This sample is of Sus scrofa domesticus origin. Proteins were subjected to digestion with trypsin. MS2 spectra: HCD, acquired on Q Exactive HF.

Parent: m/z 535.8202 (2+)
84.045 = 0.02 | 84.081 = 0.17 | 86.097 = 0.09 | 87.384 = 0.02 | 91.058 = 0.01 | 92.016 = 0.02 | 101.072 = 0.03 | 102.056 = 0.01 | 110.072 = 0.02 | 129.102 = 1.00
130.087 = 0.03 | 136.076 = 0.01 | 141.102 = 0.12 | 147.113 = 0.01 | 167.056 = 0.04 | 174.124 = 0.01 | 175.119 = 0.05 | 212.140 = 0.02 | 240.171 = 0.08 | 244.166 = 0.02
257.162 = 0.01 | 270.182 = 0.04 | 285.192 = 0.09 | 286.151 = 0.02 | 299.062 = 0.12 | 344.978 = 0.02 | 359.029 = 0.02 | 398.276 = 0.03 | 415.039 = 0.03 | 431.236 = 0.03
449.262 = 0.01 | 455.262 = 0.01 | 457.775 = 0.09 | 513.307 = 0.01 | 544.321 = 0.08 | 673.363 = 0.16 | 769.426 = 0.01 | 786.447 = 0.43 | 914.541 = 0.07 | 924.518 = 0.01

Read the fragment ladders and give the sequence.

The neutral mass of the precursor (m/z 535.8202, 2+) is 1069.626 Da.

y series read C-terminus first; origin at water plus a proton (19.018):
y1 175.119: +156.101 = R
y3 431.236: +256.117 = tentatively Q + Q
y4 544.321: +113.085 = L/I
y5 673.363: +129.042 = E
y6 786.447: +113.084 = L/I
y7 914.541: +128.094 = K
Interval from the last y ion to the full peptide (MH+): 156.09 = V with the terminal +57.02

b series, read from the N-terminus, starting from a proton (1.007):
b2 285.192: +284.185 = a gap that may be K + R (this step gives no order)
b3 398.276: +113.084 = L/I

What the steps support is (cam)-VKLEL[256.117 Da]R; they leave the rest open. Each L may be isoleucine.

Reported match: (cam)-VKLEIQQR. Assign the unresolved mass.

QQ weighs 256.117, for the gap of 256.117.
Total: 1069.624 Da calculated, 1069.626 Da from the precursor.

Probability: 85%
Peak labels: 175.119: y1, 431.236: y3, 544.321: y4, 673.363: y5, 786.447: y6, 914.541: y7, 457.775: y7^2+, 285.192: b2, 398.276: b3, 286.151: y2-NH3, 769.426: y6-NH3, 449.262: y7-NH3^2+, 129.102: a1, 84.045: immonium E-H2O, 84.081: immonium K-NH3, 86.097: immonium L/I, 101.072: immonium Q, 102.056: immonium E